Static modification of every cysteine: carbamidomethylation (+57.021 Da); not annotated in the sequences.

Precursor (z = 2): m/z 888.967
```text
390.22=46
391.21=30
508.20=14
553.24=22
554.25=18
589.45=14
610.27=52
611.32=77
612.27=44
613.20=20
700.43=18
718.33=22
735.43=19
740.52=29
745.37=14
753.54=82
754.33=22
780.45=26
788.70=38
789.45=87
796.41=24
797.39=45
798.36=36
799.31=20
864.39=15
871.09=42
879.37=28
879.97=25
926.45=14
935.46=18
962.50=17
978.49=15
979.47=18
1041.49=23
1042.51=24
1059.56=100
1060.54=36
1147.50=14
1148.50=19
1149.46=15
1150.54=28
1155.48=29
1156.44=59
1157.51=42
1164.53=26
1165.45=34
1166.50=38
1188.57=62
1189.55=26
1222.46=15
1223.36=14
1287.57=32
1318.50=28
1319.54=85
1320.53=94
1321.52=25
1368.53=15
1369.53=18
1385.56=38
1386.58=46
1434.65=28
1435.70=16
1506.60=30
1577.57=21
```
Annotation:
589.45,b6
700.43,b7-H2O
718.33,b7
735.43,y7
797.39,b8-H2O
879.97,prec-H2O++
962.50,y9
1041.49,y10-H2O
1042.51,b10
1059.56,y10
1060.54,y10 isotope
1188.57,y11
1189.55,y11 isotope
1287.57,y12
1434.65,y13
1435.70,y13 isotope
First choice: TAAVFVEPVQGEGGIFR
Estimated confidence: 90%
Mods: none; Elemental formula: C81H125N21O24; Calculated monoisotopic mass: 1775.9206 Da; Matched intensity: 24%; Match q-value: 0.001; Protein: Acetylornithine transaminase (KP509_32G040400, A0A8T2QUC5); Residues: 270-286; Organism: Ceratopteris richardii; Precursor neutral mass: 1775.919 Da; Residues the ladder does not order: T1-V4, V9-Q10, G11-R17

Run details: This one is from Ceratopteris richardii. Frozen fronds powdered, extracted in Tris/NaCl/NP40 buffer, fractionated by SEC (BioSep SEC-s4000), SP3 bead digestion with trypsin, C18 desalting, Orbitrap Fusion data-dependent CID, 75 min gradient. Sample conditions: run type: fraction series; material: frond extract; extract: native extract, size exclusion chromatography. The digest was prepared with trypsin. Instrument for these spectra: Orbitrap Fusion. Fragment masses are of low resolution, good to about 0.5 m/z.